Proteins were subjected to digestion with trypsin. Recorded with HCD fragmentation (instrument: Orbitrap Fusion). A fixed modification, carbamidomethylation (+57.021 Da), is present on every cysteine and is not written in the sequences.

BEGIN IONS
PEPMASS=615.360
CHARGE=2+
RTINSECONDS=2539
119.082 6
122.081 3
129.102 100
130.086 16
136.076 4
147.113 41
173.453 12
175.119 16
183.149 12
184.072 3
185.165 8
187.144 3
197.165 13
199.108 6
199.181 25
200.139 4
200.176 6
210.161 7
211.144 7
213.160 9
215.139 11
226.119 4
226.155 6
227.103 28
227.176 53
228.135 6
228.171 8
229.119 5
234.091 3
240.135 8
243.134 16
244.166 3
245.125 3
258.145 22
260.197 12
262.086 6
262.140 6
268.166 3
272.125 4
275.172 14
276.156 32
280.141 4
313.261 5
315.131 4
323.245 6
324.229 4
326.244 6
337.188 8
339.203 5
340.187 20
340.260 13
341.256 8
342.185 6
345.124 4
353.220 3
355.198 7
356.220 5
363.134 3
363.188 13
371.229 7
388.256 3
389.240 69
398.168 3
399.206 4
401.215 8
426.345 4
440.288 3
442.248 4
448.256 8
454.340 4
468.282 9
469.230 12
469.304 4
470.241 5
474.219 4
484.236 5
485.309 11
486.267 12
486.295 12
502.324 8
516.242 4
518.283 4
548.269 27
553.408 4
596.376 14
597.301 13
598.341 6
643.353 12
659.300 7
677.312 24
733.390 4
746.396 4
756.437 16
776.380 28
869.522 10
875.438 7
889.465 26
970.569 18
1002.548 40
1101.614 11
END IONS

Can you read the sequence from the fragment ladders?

A neutral mass of 1228.705 Da follows from the precursor at m/z 615.360 with charge 2+.

y series, read from the C-terminus, beginning at water plus a proton (19.018):
y1 147.113: +128.095 = K
y2 262.140: +115.027 = D
y3 363.188: +101.048 = T
y5 548.269: +185.081 = perhaps A + N, or G + Q (order unknown)
y6 677.312: +129.043 = E
y7 776.380: +99.068 = V
y8 889.465: +113.085 = L/I
y9 1002.548: +113.083 = L/I
y10 1101.614: +99.066 = V
Going from the last y ion to the whole peptide (MH+): 128.10 = K

The b ladder begins at 1.007 (a proton) and is read from the N-terminus:
b2 228.171: +227.164 = perhaps K + V (order unknown)
b3 341.256: +113.085 = L/I
b4 454.340: +113.084 = L/I
b5 553.408: +99.068 = V

Reading, N- to C-terminus: KVLLVE<gap 185.081>TDK (unresolved stretches are given as masses). Any L could be I.

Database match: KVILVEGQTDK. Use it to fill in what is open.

185.081 Da is GQ, whose residues add up to 185.080.
Whole peptide: calculated 1228.703 Da, measured 1228.705.

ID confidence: 0.99
Annotated peaks: y1 +K = 147.113, y2 +D = 262.140, y3 +T = 363.188, y5 +GQ = 548.269, y6 +E = 677.312, y7 +V = 776.380, y8 +L = 889.465, y9 +I = 1002.548, y10 +V = 1101.614, b2 +KV = 228.171, b3 +I = 341.256, b4 +L = 454.340, b5 +V = 553.408, y1-H2O = 129.102, y1-NH3 = 130.086, y4-NH3 = 474.219, y6-H2O = 659.300, b2-H2O = 210.161, b2-NH3 = 211.144, b3-H2O = 323.245, b3-NH3 = 324.229, a2 = 200.176, a3 = 313.261, a4 = 426.345, EGQ internal = 315.131, VIL internal = 326.244
Likely also present: TCTLLNKPER, 2+, precursor 616.33. Ions: y1 = 175.119, b2 = 262.086, b3 = 363.134, y3 = 401.215, y5 = 643.353, y6 = 756.437, y7 = 869.522, y8 = 970.569